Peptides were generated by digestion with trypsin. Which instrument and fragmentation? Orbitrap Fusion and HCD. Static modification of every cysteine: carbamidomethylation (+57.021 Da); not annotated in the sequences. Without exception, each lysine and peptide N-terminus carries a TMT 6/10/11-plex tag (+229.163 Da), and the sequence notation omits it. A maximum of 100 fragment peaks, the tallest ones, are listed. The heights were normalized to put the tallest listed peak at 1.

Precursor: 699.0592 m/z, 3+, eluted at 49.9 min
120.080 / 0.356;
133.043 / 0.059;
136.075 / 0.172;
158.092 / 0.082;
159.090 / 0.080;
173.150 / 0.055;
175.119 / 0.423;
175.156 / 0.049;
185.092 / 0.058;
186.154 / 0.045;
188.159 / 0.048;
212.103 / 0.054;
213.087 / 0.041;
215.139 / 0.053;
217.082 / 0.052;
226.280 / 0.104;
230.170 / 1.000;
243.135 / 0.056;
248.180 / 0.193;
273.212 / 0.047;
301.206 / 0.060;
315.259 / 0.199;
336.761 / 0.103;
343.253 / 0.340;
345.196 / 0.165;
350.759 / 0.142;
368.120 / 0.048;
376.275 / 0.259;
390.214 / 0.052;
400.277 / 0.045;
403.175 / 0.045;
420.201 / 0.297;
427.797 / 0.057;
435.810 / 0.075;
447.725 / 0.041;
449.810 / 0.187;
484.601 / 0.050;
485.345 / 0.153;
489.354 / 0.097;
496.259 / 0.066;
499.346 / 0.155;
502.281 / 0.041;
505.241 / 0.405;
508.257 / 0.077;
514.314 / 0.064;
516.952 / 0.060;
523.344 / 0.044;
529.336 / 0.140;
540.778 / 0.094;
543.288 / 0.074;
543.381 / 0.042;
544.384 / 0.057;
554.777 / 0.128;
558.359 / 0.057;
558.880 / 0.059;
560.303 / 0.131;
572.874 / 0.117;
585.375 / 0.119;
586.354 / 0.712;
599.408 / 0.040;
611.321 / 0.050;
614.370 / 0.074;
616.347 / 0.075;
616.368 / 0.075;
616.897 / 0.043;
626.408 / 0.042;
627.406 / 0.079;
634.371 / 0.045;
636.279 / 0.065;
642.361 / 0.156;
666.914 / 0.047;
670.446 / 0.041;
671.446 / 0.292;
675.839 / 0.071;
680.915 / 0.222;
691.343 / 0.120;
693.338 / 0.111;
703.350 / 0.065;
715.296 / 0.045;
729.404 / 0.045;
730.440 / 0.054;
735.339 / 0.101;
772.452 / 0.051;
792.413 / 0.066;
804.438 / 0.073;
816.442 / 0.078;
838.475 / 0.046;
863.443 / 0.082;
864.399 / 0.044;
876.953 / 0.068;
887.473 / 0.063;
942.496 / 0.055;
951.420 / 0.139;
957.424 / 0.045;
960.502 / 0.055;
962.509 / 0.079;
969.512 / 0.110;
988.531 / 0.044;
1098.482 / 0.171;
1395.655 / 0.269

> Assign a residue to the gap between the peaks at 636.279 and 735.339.
Measured gap 99.060 versus residue mass 99.068: a match to valine (V).

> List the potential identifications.
1) IKPTVFSEVTDNMR (firm, 99%)

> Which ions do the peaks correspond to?
120.080 is immonium F, 158.092 is y1-NH3, 175.119 is y1, 230.170 is cleaved tag, 315.259 is a1, 343.253 is b1, 350.759 is b2(2+), 403.175 is y3-NH3, 420.201 is y3, 449.810 is b4(2+), 499.346 is b5(2+), 572.874 is b6(2+), 636.279 is y5, 680.915 is b8(2+), 730.440 is b9(2+), 735.339 is y6, 772.452 is b10-NH3(2+), 838.475 is b11(2+), 864.399 is y7, 876.953 is y13(2+), 951.420 is y8, 1098.482 is y9, 1395.655 is y12

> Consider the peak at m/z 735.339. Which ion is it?
m/z 735.339 represents y6, namely the last 6 residues (VTDNMR), charge 1+.

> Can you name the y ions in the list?
y1, y3, y5, y6, y7, y8, y9, y12 and y13.

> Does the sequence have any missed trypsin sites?
It has none.